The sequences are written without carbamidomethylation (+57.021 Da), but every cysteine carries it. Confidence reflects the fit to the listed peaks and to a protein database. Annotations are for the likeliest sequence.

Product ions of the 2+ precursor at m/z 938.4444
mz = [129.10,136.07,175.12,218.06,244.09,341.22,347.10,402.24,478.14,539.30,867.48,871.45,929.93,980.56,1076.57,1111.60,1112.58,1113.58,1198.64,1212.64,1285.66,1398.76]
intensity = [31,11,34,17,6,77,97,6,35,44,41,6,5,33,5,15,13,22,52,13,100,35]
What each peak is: 175.12 y1, 402.24 y3, 539.30 y4, 867.48 y7, 980.56 y8, 1111.60 y9, 1198.64 y10, 1285.66 y11, 1398.76 y12, 218.06 b2, 347.10 b3, 478.14 b4, 929.93 p-17^2
Peptide candidates:
- CGEMLSSMLNTIHNLR (prob. 0.99)
Chemical formula: C76H130N24O25S3
Calculated monoisotopic mass: 1874.8801 Da
Precursor mass error: -3.1 ppm
Explained intensity: 74%
Bond coverage: 11 of 15
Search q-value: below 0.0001
Source protein: Queuine tRNA-ribosyltransferase (tgt, Q88PL7)
Species: Pseudomonas putida
Precursor neutral mass: 1874.874 Da

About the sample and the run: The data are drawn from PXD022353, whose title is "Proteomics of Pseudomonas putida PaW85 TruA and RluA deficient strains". Sample source (organism): Pseudomonas putida KT2440. Recorded for this sample: strain: PaW85 (KT2440 isogenic); material: whole cells; genotype: wild type; medium: M9 glucose + casamino acids; time: mid-log phase. Proteolytic enzyme: trypsin. MS instrument: LTQ Orbitrap XL.